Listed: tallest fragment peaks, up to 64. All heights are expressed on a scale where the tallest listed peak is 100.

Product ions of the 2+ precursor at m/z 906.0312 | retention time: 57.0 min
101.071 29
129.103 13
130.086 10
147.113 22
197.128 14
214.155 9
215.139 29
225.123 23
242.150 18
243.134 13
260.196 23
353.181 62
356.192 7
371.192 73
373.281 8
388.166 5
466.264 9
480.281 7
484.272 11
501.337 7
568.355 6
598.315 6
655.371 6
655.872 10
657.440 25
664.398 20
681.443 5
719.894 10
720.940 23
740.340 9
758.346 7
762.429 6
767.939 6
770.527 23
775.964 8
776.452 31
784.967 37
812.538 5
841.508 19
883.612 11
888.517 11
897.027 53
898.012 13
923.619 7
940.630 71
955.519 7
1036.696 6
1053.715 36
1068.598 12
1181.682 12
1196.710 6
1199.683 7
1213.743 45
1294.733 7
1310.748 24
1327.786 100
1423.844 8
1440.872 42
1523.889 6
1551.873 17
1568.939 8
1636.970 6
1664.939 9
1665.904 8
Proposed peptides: {"ELQINC[+57.0215]LGLLRQLLK": "99%"}
Molecular formula: C80H143N23O22S; Monoisotopic mass: 1810.0499 Da; Error: -1.1 ppm; Share of listed intensity explained: 82%; Bond coverage: 14 of 14; Observed mass: 1810.048 Da
Assigned peaks: 147.113 -> y1, 260.196 -> y2, 373.281 -> y3, 501.337 -> y4, 657.440 -> y5, 770.527 -> y6, 883.612 -> y7, 940.630 -> y8, 1053.715 -> y9, 1213.743 -> y10, 1327.786 -> y11, 664.398 -> y11++, 1440.872 -> y12, 720.940 -> y12++, 1568.939 -> y13, 784.967 -> y13++, 841.508 -> y14++, 243.134 -> b2, 371.192 -> b3, 484.272 -> b4, 598.315 -> b5, 758.346 -> b6, 655.872 -> b11++, 719.894 -> b12++, 1551.873 -> b13, 1664.939 -> b14, 129.103 -> y1-H2O, 130.086 -> y1-NH3, 1036.696 -> y9-NH3, 1196.710 -> y10-NH3, 1423.844 -> y12-NH3, 225.123 -> b2-H2O, 353.181 -> b3-H2O, 466.264 -> b4-H2O, 740.340 -> b6-H2O, 215.139 -> a2, 897.027 -> precursor-H2O++, 214.155 -> int LQ-CO, 242.150 -> int LQ, 356.192 -> int QIN, 388.166 -> int INC[+57.0215], 101.071 -> imm. Q

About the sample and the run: Conditions of this sample: run type: standard. Fragmentation | HCD. Origin: chemical peptide synthesis.